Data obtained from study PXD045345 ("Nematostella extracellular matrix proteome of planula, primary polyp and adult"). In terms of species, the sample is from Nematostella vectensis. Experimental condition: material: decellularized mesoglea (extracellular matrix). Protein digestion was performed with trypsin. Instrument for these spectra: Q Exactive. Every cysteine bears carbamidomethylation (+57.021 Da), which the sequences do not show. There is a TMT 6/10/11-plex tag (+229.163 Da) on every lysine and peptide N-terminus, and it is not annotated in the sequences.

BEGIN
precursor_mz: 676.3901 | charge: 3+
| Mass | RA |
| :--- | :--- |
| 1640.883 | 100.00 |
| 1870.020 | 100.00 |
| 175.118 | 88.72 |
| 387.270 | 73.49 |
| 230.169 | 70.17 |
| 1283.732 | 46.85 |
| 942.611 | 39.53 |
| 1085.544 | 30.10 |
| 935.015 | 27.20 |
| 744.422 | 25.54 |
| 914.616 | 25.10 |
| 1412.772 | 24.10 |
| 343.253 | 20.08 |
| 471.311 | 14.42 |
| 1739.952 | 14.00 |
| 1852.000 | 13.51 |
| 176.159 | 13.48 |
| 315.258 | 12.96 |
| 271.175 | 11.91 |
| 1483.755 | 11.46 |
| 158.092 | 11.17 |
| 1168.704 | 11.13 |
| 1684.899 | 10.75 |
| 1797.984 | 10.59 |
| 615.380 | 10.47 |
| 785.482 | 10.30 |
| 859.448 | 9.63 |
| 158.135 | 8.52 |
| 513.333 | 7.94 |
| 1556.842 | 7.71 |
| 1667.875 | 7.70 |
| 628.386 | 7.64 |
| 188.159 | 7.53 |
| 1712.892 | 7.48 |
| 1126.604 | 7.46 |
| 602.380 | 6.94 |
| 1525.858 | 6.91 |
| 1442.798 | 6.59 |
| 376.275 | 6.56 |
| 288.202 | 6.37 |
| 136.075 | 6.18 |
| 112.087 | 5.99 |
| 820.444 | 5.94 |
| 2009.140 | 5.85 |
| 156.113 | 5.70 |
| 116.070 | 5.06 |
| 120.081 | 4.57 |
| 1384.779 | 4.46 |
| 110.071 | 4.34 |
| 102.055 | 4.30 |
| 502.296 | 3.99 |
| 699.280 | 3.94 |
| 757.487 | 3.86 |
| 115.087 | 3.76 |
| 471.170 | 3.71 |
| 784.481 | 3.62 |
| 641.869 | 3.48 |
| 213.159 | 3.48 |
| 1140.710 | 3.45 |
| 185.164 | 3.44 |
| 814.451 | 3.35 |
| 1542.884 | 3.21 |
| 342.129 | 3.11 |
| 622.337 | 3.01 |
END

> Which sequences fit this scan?
LQNKPEDEIDVLR 99%

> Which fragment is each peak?
102.055 immonium E
112.087 immonium R-17
158.092 y1-17
175.118 y1
185.164 int VL-28
213.159 int VL
230.169 whole tag
271.175 y2-17
288.202 y2
315.258 a1
342.129 int PED
343.253 b1
387.270 y3
471.170 int PEDE
471.311 b2
502.296 y4
615.380 y5
699.280 int PEDEID
744.422 y6
859.448 y7
914.616 a4
942.611 b4
1085.544 y9
1140.710 a6
1168.704 b6
1283.732 b7
1384.779 a8
1412.772 b8
1442.798 y10
1525.858 b9
1556.842 y11
1640.883 b10
1667.875 y12-17
1684.899 y12
1739.952 b11

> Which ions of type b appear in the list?
b1, b2, b4, b6, b7, b8, b9, b10 and b11.